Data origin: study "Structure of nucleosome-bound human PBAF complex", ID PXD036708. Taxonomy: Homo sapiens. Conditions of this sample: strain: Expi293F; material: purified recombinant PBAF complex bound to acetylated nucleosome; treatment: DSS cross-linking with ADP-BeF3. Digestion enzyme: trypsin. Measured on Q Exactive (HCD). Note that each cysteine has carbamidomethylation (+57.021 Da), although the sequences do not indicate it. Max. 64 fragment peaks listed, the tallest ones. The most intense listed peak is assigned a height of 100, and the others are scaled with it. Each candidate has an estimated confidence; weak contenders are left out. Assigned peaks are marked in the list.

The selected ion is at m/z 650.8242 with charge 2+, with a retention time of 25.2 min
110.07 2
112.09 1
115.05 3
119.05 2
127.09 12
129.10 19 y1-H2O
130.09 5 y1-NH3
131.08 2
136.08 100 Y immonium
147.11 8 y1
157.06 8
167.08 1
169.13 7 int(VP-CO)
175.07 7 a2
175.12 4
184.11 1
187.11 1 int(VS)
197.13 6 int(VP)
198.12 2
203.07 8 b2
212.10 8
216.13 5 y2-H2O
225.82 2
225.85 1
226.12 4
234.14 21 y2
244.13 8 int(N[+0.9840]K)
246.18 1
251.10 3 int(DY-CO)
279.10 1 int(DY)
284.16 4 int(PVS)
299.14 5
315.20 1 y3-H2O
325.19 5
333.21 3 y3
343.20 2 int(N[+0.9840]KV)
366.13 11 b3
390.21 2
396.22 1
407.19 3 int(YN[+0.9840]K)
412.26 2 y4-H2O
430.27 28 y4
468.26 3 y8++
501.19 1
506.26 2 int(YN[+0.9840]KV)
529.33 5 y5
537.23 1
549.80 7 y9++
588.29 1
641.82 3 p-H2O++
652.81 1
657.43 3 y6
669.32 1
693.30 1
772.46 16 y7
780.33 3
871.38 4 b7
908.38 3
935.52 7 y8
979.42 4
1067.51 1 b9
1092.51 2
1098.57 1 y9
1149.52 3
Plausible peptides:
1. SDYYN[+0.9840]KVPVSK 99%
Monoisotopic mass: 1299.6347 Da
Mass error: -0.6 ppm
Intensity explained: 77%
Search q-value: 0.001
Protein's organism: Homo sapiens
Observed mass: 1299.634 Da